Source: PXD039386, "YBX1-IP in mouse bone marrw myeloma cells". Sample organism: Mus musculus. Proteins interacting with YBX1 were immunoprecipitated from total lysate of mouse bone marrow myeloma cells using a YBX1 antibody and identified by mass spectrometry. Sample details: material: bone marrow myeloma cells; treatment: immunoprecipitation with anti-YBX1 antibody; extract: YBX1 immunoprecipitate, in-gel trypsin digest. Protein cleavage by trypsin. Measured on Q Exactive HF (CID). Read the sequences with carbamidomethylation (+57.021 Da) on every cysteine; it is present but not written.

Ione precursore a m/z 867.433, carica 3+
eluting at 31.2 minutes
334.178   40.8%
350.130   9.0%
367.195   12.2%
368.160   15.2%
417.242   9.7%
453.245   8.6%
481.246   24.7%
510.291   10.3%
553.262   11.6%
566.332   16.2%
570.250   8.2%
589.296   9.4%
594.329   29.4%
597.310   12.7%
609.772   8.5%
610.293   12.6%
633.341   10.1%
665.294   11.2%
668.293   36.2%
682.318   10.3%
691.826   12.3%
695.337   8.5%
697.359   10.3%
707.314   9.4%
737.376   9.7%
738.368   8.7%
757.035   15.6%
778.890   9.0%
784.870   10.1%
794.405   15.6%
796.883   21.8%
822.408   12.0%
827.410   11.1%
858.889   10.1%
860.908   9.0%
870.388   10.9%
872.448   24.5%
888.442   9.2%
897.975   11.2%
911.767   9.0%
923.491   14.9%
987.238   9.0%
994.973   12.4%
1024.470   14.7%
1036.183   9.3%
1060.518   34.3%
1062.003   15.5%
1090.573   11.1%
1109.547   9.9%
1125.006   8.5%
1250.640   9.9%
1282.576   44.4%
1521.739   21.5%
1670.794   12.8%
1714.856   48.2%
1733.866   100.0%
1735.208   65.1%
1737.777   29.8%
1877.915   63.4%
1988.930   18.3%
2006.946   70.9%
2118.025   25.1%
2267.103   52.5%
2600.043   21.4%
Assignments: {"y3": 367.20, "y5": 553.26, "y6": 668.29, "y15^2+": 778.89, "y16^2+": 822.41, "y17": 1714.86, "y18": 1877.92, "y19": 2006.95, "y20^2+": 1060.52, "y21": 2267.10, "b3": 334.18, "b4": 481.25, "b5": 594.33, "y19-H2O": 1988.93, "y19-H2O^2+": 994.97, "a5": 566.33}
Top hit: GYIFLEYASPAHAVDAVKN(+0.98)ADGYK
Conf.: fairly high, 85%
Next best: n/a
Modified residues: deamidation on N19
Formula: C120H174N28O37
Calculated monoisotopic mass: 2599.2595 Da
Explained intensity: 39%
Backbone bonds with an ion: 10 of 23
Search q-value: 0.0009
From protein: Eukaryotic translation initiation factor 3 subunit B (Eif3b, Q8JZQ9)
Taxon: Mus musculus